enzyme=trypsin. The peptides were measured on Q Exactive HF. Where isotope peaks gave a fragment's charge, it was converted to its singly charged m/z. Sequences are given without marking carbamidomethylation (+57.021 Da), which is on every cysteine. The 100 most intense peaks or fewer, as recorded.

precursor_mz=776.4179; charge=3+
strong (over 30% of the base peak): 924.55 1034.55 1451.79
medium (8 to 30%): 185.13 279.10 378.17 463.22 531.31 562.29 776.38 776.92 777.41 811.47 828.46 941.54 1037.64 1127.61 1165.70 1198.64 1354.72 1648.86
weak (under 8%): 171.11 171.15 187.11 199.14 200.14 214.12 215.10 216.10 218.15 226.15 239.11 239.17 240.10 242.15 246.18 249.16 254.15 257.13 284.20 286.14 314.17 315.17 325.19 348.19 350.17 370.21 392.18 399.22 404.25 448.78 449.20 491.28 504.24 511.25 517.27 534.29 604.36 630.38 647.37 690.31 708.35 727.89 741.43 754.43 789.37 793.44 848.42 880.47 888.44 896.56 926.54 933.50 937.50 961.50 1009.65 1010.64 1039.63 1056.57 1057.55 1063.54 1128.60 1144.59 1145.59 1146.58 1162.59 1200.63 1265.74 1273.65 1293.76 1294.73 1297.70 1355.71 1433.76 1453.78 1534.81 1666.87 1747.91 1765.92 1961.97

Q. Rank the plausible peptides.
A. ALYDVVNTPGVAADLSHISSVAK (90%)

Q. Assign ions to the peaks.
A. VA internal 171.11; VV-CO internal 171.15; b2 185.13; SV internal 187.11; VV internal 199.14; y2-H2O 200.14; VN internal 214.12; DV internal 215.10; NT internal 216.10; y2 218.15; VAA internal 242.15; PGV internal 254.15; YD internal 279.10; DVV internal 314.17; VNT internal 315.17; PGVA internal 325.19; b3 348.19; YDV internal 378.17; LYD internal 392.18; y4 404.25; b4 463.22; y5 491.28; PGVAAD internal 511.25; a5 534.29; b5 562.29; y6 604.36; y7 741.43; y8 828.46; y9 941.54; y10 1056.57; y21-NH3²⁺ 1063.54; y11 1127.61; y22²⁺ 1128.60; y12 1198.64; b12 1200.63; y13 1297.70; y14 1354.72; y15-H2O 1433.76; y15 1451.79; y16-H2O 1534.81; y17-H2O 1648.86; y17 1666.87; y18-H2O 1747.91; y18 1765.92

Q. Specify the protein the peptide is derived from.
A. Malate dehydrogenase (VDGE_06317, A0A444RRG8), residues 89 to 111; number of other genes with the same peptide: 1.

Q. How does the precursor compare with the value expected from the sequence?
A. Theoretical m/z 776.4129; mass error +6.4 ppm.